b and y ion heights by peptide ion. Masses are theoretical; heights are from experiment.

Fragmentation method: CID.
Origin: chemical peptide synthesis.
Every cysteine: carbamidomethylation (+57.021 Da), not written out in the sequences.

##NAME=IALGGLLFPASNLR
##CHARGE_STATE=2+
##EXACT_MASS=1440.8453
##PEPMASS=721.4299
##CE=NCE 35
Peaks
288.2030: 8 <y2>
298.2125: 7 <b3>
355.2340: 5 <b4>
402.2459: 17 <y3>
412.2554: 106 <b5>
459.2638: 1 <y8++>
489.2780: 31 <y4>
515.8058: 2 <y9++>
525.3395: 329 <b6>
544.3166: 8 <y10++>
560.3151: 25 <y5>
572.8273: 8 <y11++>
629.3693: 152 <y12++>
638.4236: 412 <b7>
657.3679: 999 <y6>
664.8879: 20 <y13++>
785.4920: 423 <b8>
804.4363: 916 <y7>
882.5447: 15 <b9>
917.5203: 487 <y8>
953.5818: 23 <b10>
1030.6044: 67 <y9>
1040.6139: 8 <b11>
1087.6259: 79 <y10>
1144.6473: 91 <y11>
1154.6569: 7 <b12>
1257.7313: 11 <y12>
1267.7408: 17 <b13>
1328.7686: 1 <y13>

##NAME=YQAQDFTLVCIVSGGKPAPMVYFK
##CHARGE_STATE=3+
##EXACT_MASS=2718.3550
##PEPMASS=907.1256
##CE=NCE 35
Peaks
292.1292: 51 <b2>
294.1812: 1 <y2>
344.1804: 1 <y5++>
363.1663: 21 <b3>
392.7068: 1 <y6++>
428.2253: 1 <y7++>
457.2445: 7 <y3>
476.7517: 3 <y8++>
491.2249: 12 <b4>
556.3130: 3 <y4>
569.3099: 1 <y10++>
597.8206: 3 <y11++>
606.2518: 17 <b5>
641.3367: 13 <y12++>
687.3535: 1 <y5>
690.8708: 8 <y13++>
747.4129: 5 <y14++>
753.3203: 10 <b6>
784.4062: 16 <y6>
827.4282: 79 <y15++>
854.3679: 12 <b7>
855.4433: 8 <y7>
876.9624: 74 <y16++>
884.4404: 4 <b16++>
933.5045: 67 <y17++>
952.4961: 46 <y8>
967.4520: 6 <b8>
968.4853: 3 <b18++>
984.0283: 165 <y18++>
1057.5625: 152 <y19++>
1066.5204: 6 <b9>
1080.5911: 4 <y9>
1082.5319: 1 <b20++>
1115.0759: 250 <y20++>
1132.0662: 1 <b21++>
1137.6125: 3 <y10>
1179.1052: 219 <y21++>
1194.6340: 6 <y11>
1214.6238: 999 <y22++>
1226.5510: 3 <b10>
1278.6531: 5 <y23++>
1281.6660: 7 <y12>
1287.1320: 2 <b23++>
1339.6351: 2 <b11>
1380.7344: 4 <y13>
1438.7035: 2 <b12>
1525.7356: 1 <b13>
1582.7570: 1 <b14>
1639.7784: 1 <b15>
1752.9176: 1 <y16>
1767.8734: 1 <b16>

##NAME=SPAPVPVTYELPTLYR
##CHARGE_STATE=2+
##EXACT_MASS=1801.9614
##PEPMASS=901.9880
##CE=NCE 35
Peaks
256.1292: 14 <b3>
338.1823: 26 <y2>
353.1819: 22 <b4>
451.2664: 19 <y3>
452.2504: 180 <b5>
527.7820: 5 <y8++>
549.3031: 9 <b6>
552.3140: 10 <y4>
578.3058: 5 <y9++>
648.3715: 73 <b7>
649.3668: 287 <y5>
676.3665: 468 <y11++>
725.9006: 21 <y12++>
749.4192: 25 <b8>
762.4509: 126 <y6>
774.4271: 268 <y13++>
809.9456: 266 <y14++>
858.4720: 39 <y15++>
891.4935: 91 <y7>
912.4825: 7 <b9>
1041.5251: 43 <b10>
1054.5568: 132 <y8>
1154.6093: 95 <b11>
1155.6045: 351 <y9>
1251.6620: 1 <b12>
1254.6729: 37 <y10>
1351.7256: 999 <y11>
1352.7096: 518 <b13>
1450.7941: 32 <y12>
1465.7937: 22 <b14>
1547.8468: 102 <y13>
1618.8839: 28 <y14>
1628.8571: 16 <b15>

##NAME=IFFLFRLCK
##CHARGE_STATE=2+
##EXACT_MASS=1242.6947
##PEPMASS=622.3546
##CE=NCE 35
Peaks
261.1598: 281 <b2>
307.1435: 79 <y2>
362.2021: 54 <y5++>
408.2282: 290 <b3>
412.7445: 20 <b6++>
418.7442: 43 <y6++>
420.2275: 59 <y3>
469.2866: 38 <b7++>
492.2784: 999 <y7++>
521.3123: 74 <b4>
549.3019: 79 <b8++>
565.8126: 770 <y8++>
576.3286: 279 <y4>
668.3807: 20 <b5>
723.3970: 536 <y5>
824.4818: 159 <b6>
836.4811: 445 <y6>
937.5658: 142 <b7>
983.5495: 781 <y7>
1097.5964: 181 <b8>
1130.6179: 46 <y8>

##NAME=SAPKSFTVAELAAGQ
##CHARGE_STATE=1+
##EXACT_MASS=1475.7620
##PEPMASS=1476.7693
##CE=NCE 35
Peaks
459.2562: 20 <y5>
471.2562: 13 <b5>
588.2988: 22 <y6>
618.3246: 115 <b6>
659.3359: 31 <y7>
719.3723: 62 <b7>
758.4043: 69 <y8>
818.4407: 208 <b8>
859.4520: 106 <y9>
889.4778: 211 <b9>
1006.5204: 16 <y10>
1018.5204: 335 <b10>
1093.5524: 11 <y11>
1131.6045: 631 <b11>
1202.6416: 740 <b12>
1221.6473: 57 <y12>
1273.6787: 999 <b13>
1318.7002: 255 <y13>
1330.7002: 404 <b14>
1389.7373: 43 <y14>

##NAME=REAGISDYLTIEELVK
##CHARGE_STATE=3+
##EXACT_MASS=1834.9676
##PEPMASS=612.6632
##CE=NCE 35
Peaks
179.0977: 3 <b3++>
207.6084: 5 <b4++>
246.1812: 120 <y2>
264.1505: 8 <b5++>
286.1510: 26 <b2>
309.1789: 15 <y5++>
357.1881: 22 <b3>
359.2653: 89 <y3>
365.1799: 48 <b7++>
414.2096: 31 <b4>
416.2448: 217 <y7++>
446.7116: 209 <b8++>
472.7868: 169 <y8++>
488.3079: 188 <y4>
503.2536: 708 <b9++>
527.2936: 195 <b5>
553.7775: 481 <b10++>
617.3505: 88 <y5>
655.3479: 21 <y11++>
674.8408: 181 <b12++>
711.8900: 16 <y12++>
729.3526: 236 <b7>
730.4345: 455 <y6>
739.3621: 198 <b13++>
740.4007: 36 <y13++>
775.9193: 45 <y14++>
795.9041: 646 <b14++>
831.4822: 843 <y7>
840.4406: 25 <y15++>
845.4384: 999 <b15++>
892.4159: 289 <b8>
944.5663: 158 <y8>
1005.5000: 127 <b9>
1106.5476: 34 <b10>
1107.6296: 27 <y9>
1219.6317: 7 <b11>
1222.6565: 5 <y10>
1477.7169: 12 <b13>
1479.7941: 2 <y13>

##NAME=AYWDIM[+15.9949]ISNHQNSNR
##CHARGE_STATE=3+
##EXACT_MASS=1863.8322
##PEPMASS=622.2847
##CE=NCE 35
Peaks
175.1190: 2 <y1>
235.1077: 58 <b2>
289.1619: 1 <y2>
309.6513: 2 <y5++>
376.1939: 21 <y3>
378.1808: 7 <y6++>
421.1870: 24 <b3>
435.2023: 34 <y7++>
478.7183: 68 <y8++>
490.2368: 6 <y4>
535.2603: 37 <y9++>
536.2140: 38 <b4>
608.7780: 107 <y10++>
624.2793: 1 <b10++>
649.2980: 26 <b5>
665.3201: 90 <y11++>
688.3086: 5 <b11++>
722.8335: 255 <y12++>
745.3301: 13 <b12++>
755.3543: 5 <y6>
788.8461: 5 <b13++>
796.3334: 7 <b6>
815.8732: 999 <y13++>
869.3973: 6 <y7>
897.4048: 14 <y14++>
909.4175: 23 <b7>
996.4495: 12 <b8>
1069.5133: 1 <y9>

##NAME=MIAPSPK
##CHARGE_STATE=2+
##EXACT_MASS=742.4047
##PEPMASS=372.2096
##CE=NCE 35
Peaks
147.1128: 6 <y1>
214.6288: 5 <y4++>
244.1656: 20 <y2>
245.1318: 408 <b2>
250.1474: 11 <y5++>
306.6894: 5 <y6++>
316.1689: 115 <b3>
331.1976: 7 <y3>
413.2217: 3 <b4>
428.2504: 164 <y4>
499.2875: 999 <y5>
500.2537: 155 <b5>
597.3065: 3 <b6>
612.3715: 157 <y6>

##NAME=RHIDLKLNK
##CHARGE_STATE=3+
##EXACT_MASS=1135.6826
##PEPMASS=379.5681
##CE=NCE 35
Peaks
131.0815: 2 <y2++>
147.1128: 27 <y1>
147.5873: 27 <b2++>
187.6235: 1 <y3++>
204.1293: 9 <b3++>
251.6710: 12 <y4++>
261.6428: 110 <b4++>
294.1673: 62 <b2>
308.2130: 999 <y5++>
318.1848: 7 <b5++>
365.7265: 26 <y6++>
374.2398: 21 <y3>
382.2323: 4 <b6++>
407.2514: 17 <b3>
422.2686: 33 <y7++>
438.7743: 32 <b7++>
490.7980: 21 <y8++>
495.7958: 27 <b8++>
502.3347: 38 <y4>
522.2783: 531 <b4>
615.4188: 19 <y5>
635.3624: 31 <b5>
730.4457: 11 <y6>
763.4573: 4 <b6>
843.5298: 1 <y7>
876.5414: 1 <b7>